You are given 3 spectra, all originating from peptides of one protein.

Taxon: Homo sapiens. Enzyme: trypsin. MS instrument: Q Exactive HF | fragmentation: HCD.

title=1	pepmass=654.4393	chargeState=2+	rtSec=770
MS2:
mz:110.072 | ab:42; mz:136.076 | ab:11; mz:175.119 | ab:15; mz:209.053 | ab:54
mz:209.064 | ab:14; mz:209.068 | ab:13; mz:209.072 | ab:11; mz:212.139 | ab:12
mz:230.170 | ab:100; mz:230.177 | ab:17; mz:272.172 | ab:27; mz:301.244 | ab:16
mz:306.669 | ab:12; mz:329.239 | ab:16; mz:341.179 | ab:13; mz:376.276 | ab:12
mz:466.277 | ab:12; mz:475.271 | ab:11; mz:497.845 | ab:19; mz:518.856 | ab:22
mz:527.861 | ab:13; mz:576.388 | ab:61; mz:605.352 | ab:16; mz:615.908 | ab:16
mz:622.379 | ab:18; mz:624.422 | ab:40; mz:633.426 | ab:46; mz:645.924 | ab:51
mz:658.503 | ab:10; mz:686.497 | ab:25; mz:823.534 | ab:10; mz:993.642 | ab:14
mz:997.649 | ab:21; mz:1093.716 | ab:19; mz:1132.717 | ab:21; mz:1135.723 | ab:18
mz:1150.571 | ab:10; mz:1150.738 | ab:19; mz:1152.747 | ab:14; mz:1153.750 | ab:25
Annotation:
175.119	y1
272.172	y2
622.379	y5
329.239	b1
686.497	b2
518.856	b5++
605.352	y5-NH3
301.244	a1
658.503	a2
645.924	precursor-NH3++
230.170	tag ion
Proposed peptide: [TMT6plex]-VK[TMT6plex]PPRPR 0.90

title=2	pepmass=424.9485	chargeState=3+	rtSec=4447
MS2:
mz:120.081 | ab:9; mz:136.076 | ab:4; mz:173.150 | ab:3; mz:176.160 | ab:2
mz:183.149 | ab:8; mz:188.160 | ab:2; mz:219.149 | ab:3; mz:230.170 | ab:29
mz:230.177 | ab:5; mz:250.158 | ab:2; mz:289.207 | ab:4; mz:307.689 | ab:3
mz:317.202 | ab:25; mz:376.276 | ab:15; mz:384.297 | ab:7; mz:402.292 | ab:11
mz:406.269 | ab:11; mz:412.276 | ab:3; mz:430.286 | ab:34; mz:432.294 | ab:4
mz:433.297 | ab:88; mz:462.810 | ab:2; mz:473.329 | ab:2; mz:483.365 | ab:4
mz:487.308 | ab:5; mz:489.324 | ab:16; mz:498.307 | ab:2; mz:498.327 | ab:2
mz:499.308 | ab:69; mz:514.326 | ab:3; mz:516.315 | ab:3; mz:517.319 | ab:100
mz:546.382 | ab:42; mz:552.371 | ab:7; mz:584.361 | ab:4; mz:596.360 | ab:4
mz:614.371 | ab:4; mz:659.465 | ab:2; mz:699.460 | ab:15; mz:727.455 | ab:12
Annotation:
376.276	y1
433.297	y2
546.382	y3
659.465	y4
317.202	b1
430.286	b2
517.319	b3
614.371	b4
727.455	b5
412.276	b2-H2O
499.308	b3-H2O
596.360	b4-H2O
289.207	a1
402.292	a2
489.324	a3
699.460	a5
230.170	tag ion
Proposed peptide: [TMT6plex]-SLSPIIGK[TMT6plex] 0.99

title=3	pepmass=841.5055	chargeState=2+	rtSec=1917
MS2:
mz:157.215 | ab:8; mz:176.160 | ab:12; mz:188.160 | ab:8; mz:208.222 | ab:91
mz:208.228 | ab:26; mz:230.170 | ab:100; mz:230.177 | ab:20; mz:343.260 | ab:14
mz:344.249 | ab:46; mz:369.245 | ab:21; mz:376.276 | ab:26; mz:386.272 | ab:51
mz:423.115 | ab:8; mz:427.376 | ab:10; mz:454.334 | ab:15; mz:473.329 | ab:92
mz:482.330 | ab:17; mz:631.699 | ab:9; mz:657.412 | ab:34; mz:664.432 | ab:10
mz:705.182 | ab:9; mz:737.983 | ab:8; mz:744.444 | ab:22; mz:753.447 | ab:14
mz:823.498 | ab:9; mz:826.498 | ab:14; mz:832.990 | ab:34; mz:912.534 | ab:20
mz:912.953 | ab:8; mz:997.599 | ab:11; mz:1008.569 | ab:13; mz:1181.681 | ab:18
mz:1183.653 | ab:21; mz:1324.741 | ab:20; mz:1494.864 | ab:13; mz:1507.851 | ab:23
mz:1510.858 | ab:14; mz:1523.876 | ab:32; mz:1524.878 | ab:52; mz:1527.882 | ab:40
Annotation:
376.276	y1
473.329	y2
657.412	y4
744.444	y5
912.534	y7
1183.653	y10
386.272	b1
482.330	b2-NH3
753.447	b5-NH3
1008.569	b8-NH3
832.990	precursor-NH3++
230.170	tag ion
Proposed peptide: [TMT6plex]-RLPSSPASPSPK[TMT6plex] 0.99

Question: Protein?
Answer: Band 4.1-like protein 1 (EPB41L1, Q9H4G0).

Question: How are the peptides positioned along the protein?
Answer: RLPSSPASPSPK (537-548), VKPPRPR (568-574), SLSPIIGK (782-789).

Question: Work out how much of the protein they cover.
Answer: The peptides cover 27 of the 881 residues, i.e. 3%.